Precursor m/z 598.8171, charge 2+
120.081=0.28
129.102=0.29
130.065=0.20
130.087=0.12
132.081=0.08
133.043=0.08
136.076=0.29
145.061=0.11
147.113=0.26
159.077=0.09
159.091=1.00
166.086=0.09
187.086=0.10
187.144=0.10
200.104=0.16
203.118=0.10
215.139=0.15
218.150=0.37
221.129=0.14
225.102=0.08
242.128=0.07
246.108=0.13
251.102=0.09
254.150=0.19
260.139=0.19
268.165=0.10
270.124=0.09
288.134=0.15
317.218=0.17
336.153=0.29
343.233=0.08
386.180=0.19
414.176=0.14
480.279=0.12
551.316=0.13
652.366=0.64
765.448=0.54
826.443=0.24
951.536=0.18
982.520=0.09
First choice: SGTWLTAYVAK
P(correct): 99%
PTMs: none | Formula: C56H85N13O16 | Precursor mass error: -3.4 ppm | Order taken from the database: S1-G2
Peak identities:
120.081=0.28 n/a
129.102=0.29 y1-H2O+
130.065=0.20 n/a
130.087=0.12 y1-NH3+
132.081=0.08 n/a
133.043=0.08 n/a
136.076=0.29 imm. Y
145.061=0.11 b2+
147.113=0.26 y1+
159.077=0.09 int GT
159.091=1.00 imm. W
166.086=0.09 n/a
187.086=0.10 n/a
187.144=0.10 int LT-CO
200.104=0.16 n/a
203.118=0.10 n/a
215.139=0.15 int LT
218.150=0.37 y2+
221.129=0.14 n/a
225.102=0.08 n/a
242.128=0.07 n/a
246.108=0.13 b3+
251.102=0.09 n/a
254.150=0.19 n/a
260.139=0.19 int TW-CO
268.165=0.10 n/a
270.124=0.09 int TW-H2O
288.134=0.15 int TW
317.218=0.17 y3+
336.153=0.29 int TAY
343.233=0.08 n/a
386.180=0.19 n/a
414.176=0.14 b4-H2O+
480.279=0.12 y4+
551.316=0.13 y5+
652.366=0.64 y6+
765.448=0.54 y7+
826.443=0.24 n/a
951.536=0.18 y8+
982.520=0.09 n/a

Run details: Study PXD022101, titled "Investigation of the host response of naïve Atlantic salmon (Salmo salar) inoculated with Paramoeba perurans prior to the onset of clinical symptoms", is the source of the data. The sample was prepared from Salmo salar. Sample conditions: material: blood serum. Enzymatic digestion was performed using trypsin. Setup: Q Exactive, HCD.